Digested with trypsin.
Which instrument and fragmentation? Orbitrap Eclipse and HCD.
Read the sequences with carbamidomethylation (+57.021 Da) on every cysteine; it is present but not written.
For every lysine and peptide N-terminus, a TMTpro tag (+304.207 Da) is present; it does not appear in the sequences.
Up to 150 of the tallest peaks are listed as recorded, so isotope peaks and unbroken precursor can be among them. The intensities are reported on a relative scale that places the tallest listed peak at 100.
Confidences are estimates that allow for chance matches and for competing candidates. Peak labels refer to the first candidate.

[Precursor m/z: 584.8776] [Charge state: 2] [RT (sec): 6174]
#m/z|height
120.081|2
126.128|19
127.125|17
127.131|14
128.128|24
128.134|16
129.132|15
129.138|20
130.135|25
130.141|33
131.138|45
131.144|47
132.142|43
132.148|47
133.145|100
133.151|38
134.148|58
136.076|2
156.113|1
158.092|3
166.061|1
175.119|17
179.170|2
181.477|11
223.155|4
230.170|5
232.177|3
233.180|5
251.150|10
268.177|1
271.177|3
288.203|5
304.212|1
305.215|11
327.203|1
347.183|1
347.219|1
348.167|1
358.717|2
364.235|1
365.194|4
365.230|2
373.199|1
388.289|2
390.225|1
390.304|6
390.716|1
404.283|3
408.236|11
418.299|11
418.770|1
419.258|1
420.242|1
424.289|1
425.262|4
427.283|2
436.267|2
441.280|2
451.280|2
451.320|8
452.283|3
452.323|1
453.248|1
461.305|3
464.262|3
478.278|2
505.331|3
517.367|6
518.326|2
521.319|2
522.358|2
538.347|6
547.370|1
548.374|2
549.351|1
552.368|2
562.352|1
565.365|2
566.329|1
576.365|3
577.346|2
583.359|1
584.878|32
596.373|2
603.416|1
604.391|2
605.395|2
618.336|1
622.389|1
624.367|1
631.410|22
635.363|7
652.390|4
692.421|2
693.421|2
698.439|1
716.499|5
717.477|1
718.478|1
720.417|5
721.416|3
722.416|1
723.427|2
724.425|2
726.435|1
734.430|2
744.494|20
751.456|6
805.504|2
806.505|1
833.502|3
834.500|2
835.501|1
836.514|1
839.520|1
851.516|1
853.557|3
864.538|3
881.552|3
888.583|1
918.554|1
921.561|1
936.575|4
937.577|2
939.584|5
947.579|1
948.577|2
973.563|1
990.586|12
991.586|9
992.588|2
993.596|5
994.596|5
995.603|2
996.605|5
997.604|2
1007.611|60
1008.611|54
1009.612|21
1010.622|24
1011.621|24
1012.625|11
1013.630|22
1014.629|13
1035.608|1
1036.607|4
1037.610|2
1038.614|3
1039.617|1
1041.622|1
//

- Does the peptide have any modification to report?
  Nope.

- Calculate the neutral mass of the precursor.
  1167.741 Da. Working: subtract the proton mass 1.00728 from the m/z, then multiply by 2.

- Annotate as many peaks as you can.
  126.13 [reporter ion] | 127.13 [reporter ion] | 127.13 [reporter ion] | 128.13 [reporter ion] | 128.13 [reporter ion] | 129.13 [reporter ion] | 129.14 [reporter ion] | 130.14 [reporter ion] | 130.14 [reporter ion] | 131.14 [reporter ion] | 131.14 [reporter ion] | 132.14 [reporter ion] | 132.15 [reporter ion] | 133.15 [reporter ion] | 133.15 [reporter ion] | 134.15 [reporter ion] | 158.09 [y1-17] | 175.12 [y1] | 271.18 [y2-17] | 288.20 [y2] | 305.22 [cleaved tag] | 327.20 [VNL internal] | 364.24 [LHL internal] | 365.19 [NLH internal] | 390.30 [a1] | 408.24 [y3-17] | 418.30 [b1] | 425.26 [y3] | 441.28 [b5^2+] | 464.26 [VNLH internal] | 478.28 [NLHL internal] | 517.37 [b2] | 521.32 [y4-17] | 538.35 [y4] | 576.37 [precursor-17^2+] | 584.88 [precursor^2+] | 603.42 [a3] | 631.41 [b3] | 635.36 [y5-17] | 652.39 [y5] | 716.50 [a4] | 734.43 [y6-17] | 744.49 [b4] | 751.46 [y6] | 853.56 [a5] | 881.55 [b5]

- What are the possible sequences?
  LVNLHLR
Estimated confidence: near certain, 99%